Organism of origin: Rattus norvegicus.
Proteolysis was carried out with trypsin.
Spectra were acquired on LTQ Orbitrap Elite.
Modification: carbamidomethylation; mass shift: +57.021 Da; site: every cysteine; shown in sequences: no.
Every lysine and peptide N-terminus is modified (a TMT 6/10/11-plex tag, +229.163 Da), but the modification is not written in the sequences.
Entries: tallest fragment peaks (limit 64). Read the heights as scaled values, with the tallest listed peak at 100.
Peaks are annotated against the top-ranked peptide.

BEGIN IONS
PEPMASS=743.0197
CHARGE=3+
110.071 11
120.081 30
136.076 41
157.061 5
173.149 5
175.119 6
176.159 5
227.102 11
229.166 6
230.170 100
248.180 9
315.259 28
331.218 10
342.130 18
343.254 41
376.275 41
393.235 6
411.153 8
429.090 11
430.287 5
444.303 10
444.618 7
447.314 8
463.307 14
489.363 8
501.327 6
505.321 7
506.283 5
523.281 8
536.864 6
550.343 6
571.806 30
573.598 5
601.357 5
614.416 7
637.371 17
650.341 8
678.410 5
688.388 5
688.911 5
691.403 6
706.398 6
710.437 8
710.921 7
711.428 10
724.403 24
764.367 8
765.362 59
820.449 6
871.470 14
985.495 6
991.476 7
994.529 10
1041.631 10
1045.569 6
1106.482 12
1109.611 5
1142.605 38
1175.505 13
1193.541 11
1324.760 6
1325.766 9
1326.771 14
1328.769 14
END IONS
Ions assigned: 120.081 -> imm(F), 136.076 -> imm(Y), 230.170 -> intact tag, 342.130 -> int. EDP, 376.275 -> y1, 393.235 -> b1, 463.307 -> y2, 550.343 -> y3, 637.371 -> y4, 650.341 -> b3, 706.398 -> y5-H2O, 724.403 -> y5, 765.362 -> b4, 871.470 -> y6, 1106.482 -> b7, 1175.505 -> b8-H2O
Top candidate: YQEDPEDSYFSSSSK
How sure: confident
PTMs: only the fixed ones; Calculated monoisotopic mass: 2226.0370 Da; Precursor error: +0.1 ppm; Intensity explained: 46%; Cleavages seen: 10 of 14; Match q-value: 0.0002; Source protein: ADP-ribosylation factor GTPase-activating protein 3 (Arfgap3, Q4KLN7); Location: 342-356; Neutral mass: 2226.037 Da; Order taken from the database: Q2-E3, P5-D7, S8-Y9